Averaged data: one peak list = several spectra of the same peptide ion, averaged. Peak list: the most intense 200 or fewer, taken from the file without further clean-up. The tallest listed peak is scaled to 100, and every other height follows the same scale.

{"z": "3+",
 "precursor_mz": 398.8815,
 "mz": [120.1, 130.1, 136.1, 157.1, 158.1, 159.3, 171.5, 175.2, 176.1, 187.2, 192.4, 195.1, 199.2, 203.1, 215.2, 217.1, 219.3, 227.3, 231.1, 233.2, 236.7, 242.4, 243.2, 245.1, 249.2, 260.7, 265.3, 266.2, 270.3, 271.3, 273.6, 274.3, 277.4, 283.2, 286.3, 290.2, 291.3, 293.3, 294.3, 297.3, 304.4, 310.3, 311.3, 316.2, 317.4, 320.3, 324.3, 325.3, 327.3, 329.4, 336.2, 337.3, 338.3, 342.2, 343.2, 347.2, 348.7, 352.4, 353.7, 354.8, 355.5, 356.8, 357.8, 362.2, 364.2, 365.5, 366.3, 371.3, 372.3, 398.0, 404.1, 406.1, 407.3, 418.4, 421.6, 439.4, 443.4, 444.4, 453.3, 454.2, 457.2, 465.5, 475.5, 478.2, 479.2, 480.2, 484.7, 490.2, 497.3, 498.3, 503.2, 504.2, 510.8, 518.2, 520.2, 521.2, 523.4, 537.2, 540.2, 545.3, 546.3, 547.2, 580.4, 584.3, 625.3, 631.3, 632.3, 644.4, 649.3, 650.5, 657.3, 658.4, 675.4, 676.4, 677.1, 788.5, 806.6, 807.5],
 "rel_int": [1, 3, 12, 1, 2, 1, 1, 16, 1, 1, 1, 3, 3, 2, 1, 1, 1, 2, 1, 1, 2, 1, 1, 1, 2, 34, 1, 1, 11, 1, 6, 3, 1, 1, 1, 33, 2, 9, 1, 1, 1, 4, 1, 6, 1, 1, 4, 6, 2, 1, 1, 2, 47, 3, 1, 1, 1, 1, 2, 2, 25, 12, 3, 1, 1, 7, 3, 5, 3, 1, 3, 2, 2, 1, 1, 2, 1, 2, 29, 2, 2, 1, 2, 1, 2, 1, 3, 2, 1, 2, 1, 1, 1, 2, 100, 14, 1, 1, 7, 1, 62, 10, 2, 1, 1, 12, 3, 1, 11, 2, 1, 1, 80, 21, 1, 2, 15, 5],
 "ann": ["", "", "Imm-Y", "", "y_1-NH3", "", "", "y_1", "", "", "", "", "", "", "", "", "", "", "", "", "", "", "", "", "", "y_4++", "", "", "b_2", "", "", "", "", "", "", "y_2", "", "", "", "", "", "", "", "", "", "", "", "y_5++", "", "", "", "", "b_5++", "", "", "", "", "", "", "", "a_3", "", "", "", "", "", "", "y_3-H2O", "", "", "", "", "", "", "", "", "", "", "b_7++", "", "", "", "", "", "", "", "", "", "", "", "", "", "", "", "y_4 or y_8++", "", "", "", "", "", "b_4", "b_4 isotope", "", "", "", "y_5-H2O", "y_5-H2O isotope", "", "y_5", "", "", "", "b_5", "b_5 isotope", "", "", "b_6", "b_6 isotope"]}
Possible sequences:
* RLLYEMVDR (0.99)
Calculated mass: 1193.6227 Da
Protein: Polyphosphate kinase (ppk, P0A7B1)
Protein positions: 512-520
Protein's organism: Escherichia coli
Stretches of unproven order: R1-L2, L3-Y4

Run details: Taxonomy: Escherichia coli. Ions fragmented via CID. Low-resolution MS/MS; allow 0.5 m/z on fragment masses.